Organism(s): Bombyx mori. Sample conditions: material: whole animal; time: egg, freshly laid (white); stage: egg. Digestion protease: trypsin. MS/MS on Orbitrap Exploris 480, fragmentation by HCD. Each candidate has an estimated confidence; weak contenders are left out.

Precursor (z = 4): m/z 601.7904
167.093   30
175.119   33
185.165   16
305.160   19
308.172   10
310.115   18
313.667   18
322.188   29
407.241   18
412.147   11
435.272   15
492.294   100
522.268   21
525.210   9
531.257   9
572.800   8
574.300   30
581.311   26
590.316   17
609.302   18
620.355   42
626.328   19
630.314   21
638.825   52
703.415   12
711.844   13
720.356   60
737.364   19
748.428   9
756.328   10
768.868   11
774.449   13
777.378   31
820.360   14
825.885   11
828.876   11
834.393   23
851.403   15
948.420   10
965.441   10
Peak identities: 175.119 y1+ +R, 322.188 y2+ +F, 435.272 y3+ +L, 492.294 y4+ +G, 620.355 y5+ +Q, 581.311 y9++, 638.825 y10++ +D, 720.356 y11++ +Y, 777.378 y12++ +N, 834.393 y13++ +N, 407.241 b3+ +[Carbamidomethyl]-VIH, 522.268 b4+ +D, 609.302 b5+ +S, 737.364 b6+ +Q, 851.403 b7+ +N, 965.441 b8+ +N, 828.876 b13++, 305.160 y2-NH3+, 572.800 y9-NH3++, 630.314 y10-NH3++, 711.844 y11-NH3++, 768.868 y12-NH3++, 825.885 y13-NH3++, 948.420 b8-NH3+, 756.328 b12-NH3++, 820.360 b13-NH3++
First choice: [Carbamidomethyl]-VIHDSQNNYDREQQQGLFR, 0.60 / VIH[Carbamidomethyl]DSQNNYDREQQQGLFR, 0.10 / something unlisted, 0.30
Same sequence; the site is what is uncertain.
Measured neutral mass: 2403.132 Da